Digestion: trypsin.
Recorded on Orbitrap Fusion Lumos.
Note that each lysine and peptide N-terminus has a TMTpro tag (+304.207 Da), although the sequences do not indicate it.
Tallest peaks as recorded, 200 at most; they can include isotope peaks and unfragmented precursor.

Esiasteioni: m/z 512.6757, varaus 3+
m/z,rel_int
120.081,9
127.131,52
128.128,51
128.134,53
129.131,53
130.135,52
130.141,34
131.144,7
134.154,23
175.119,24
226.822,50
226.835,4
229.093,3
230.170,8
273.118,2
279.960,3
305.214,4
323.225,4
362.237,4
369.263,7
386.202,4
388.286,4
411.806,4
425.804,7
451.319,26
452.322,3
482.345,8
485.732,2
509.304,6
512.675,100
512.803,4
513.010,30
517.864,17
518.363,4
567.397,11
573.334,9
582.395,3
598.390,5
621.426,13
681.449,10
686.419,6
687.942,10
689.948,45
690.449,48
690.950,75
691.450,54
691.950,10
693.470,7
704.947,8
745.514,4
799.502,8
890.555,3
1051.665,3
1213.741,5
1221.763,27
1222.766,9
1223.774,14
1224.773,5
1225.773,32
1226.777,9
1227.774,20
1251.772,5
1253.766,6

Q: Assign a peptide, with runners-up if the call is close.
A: KIIAVIDR
Reliability: 99%

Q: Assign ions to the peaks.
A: y1+ at 175.119, y5+ at 573.334, y6+ at 686.419, y7+ at 799.502, b1++ at 369.263, b2++ at 425.804, b3++ at 482.345, b4++ at 517.864, b5++ at 567.397, b7++ at 681.449, y2-NH3+ at 273.118, y3-NH3+ at 386.202, precursor+++ at 512.675, whole tag at 305.214, reporter at 127.131, reporter at 128.128, reporter at 128.134, reporter at 129.131, reporter at 130.135, reporter at 130.141, reporter at 131.144, reporter at 134.154, precursor+++ M+1 at 513.010, b4++ M+1 at 518.363

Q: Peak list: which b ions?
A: b1, b2, b3, b4, b5 and b7.